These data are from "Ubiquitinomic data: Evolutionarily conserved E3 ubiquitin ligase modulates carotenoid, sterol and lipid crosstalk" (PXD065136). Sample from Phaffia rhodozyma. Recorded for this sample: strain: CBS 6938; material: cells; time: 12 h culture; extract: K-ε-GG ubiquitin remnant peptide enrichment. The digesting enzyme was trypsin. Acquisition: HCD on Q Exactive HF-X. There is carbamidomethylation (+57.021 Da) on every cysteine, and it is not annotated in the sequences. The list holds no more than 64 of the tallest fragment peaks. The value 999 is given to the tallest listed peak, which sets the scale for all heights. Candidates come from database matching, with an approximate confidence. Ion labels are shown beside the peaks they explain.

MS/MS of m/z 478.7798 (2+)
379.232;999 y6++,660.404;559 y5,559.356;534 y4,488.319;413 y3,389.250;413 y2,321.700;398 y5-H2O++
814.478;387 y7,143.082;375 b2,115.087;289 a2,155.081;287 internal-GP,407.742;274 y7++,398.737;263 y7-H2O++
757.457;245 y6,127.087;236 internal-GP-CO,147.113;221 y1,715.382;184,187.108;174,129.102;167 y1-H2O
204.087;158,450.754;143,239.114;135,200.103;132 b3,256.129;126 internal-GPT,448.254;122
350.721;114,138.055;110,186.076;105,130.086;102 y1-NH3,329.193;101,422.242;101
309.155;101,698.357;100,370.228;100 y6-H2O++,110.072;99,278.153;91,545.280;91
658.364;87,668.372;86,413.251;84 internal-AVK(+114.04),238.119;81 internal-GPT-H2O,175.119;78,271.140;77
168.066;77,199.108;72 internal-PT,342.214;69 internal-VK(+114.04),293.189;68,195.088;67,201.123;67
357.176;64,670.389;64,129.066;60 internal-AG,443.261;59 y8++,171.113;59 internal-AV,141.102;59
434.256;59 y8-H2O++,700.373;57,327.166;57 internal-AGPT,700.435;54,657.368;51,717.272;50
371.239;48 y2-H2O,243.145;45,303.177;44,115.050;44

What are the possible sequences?
AAGPTAVK(+114.04)K
ID confidence: almost certain

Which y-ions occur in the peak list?
y1, y2, y3, y4, y5, y6, y7 and y8.

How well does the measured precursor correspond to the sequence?
The expected m/z is 478.7798, making the error 0.0 ppm.

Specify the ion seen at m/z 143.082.
The m/z 143.082 peak is b2, meaning the first 2 residues (AA), charge 1+.

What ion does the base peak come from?
m/z 379.232 = y6++; the last 6 residues (PTAVKK), charge 2+.